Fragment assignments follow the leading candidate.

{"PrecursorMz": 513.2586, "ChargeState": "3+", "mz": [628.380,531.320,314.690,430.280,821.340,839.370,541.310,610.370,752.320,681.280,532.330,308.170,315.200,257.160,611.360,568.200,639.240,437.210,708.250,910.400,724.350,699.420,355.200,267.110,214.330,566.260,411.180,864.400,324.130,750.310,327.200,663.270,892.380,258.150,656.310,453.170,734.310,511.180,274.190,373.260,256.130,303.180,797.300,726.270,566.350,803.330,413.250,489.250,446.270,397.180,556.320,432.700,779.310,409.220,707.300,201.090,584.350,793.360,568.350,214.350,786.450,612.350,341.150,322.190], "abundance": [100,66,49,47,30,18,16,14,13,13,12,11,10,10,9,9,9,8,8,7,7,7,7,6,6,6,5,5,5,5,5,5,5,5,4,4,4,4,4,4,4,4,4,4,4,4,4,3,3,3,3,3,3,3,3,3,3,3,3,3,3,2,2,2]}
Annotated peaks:
274.19 → y2 +VR
373.26 → y3 +V
430.28 → y4 +G
531.32 → y5 +T
628.38 → y6 +P
314.69 → y6^2+
699.42 → y7 +A
786.45 → y8 +S
308.17 → b3 +IGH
437.21 → b4 +E
566.26 → b5 +E
681.28 → b6 +D
341.15 → b6^2+
752.32 → b7 +A
910.40 → b9 +SA
257.16 → y2-NH3
413.25 → y4-NH3
610.37 → y6-H2O
611.36 → y6-NH3
663.27 → b6-H2O
734.31 → b7-H2O
821.34 → b8-H2O
411.18 → b8-H2O^2+
892.38 → b9-H2O
409.22 → a4
256.13 → int SAP
267.11 → int HE
324.13 → int GHE
355.20 → int PTGV
511.18 → int HEED
Plausible peptides:
* IGHEEDASAPTGVVR | secure
PTMs: none | Elemental formula: C64H104N20O24 | Calculated monoisotopic mass: 1536.7532 Da | Share of listed intensity explained: 71% | Backbone bonds with an ion: 11 of 14 | Termini: one end was not made by the enzyme

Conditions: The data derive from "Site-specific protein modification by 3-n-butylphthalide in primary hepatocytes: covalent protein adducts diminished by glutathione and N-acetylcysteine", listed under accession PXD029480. The biological source of the sample is Rattus norvegicus. Peptides were produced with trypsin as the protease. These spectra were measured on Q Exactive HF-X.